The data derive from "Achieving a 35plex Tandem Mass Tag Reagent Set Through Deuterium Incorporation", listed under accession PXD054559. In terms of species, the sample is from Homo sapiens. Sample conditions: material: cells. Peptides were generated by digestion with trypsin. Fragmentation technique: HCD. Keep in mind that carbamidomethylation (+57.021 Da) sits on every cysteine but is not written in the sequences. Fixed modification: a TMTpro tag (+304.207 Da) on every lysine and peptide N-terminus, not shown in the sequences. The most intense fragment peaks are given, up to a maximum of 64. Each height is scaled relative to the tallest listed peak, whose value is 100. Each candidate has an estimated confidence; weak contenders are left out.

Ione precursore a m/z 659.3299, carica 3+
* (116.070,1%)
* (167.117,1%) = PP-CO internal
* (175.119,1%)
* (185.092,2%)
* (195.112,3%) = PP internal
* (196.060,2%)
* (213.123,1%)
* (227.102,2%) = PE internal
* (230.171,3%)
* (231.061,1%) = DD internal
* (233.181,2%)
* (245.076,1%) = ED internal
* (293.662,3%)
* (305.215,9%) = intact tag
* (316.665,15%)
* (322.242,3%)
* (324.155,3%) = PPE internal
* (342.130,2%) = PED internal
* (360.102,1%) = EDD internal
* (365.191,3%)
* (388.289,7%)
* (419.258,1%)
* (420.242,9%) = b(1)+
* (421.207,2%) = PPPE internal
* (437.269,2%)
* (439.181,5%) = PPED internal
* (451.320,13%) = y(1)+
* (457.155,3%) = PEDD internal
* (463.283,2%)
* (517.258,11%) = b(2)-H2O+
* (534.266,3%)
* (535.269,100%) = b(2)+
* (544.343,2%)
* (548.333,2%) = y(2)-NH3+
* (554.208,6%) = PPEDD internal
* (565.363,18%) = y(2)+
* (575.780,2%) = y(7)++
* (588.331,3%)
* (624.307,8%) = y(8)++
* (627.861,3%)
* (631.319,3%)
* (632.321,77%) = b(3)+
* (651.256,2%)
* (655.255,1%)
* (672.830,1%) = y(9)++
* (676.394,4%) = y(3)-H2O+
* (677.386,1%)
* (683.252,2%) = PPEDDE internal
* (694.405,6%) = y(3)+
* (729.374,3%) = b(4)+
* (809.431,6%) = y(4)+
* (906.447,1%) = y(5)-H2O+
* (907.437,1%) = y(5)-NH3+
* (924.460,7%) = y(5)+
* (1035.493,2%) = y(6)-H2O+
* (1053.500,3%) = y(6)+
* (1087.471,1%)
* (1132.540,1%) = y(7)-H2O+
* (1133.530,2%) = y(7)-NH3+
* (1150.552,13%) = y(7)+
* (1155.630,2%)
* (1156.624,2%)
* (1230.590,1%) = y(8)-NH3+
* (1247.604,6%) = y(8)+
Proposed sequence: DDPPPPEDDENK, 99%
Modifications: only the fixed ones | Error: +0.6 ppm | Backbone bonds with an ion: 11 of 11 | Species: Homo sapiens | Observed mass: 1974.968 Da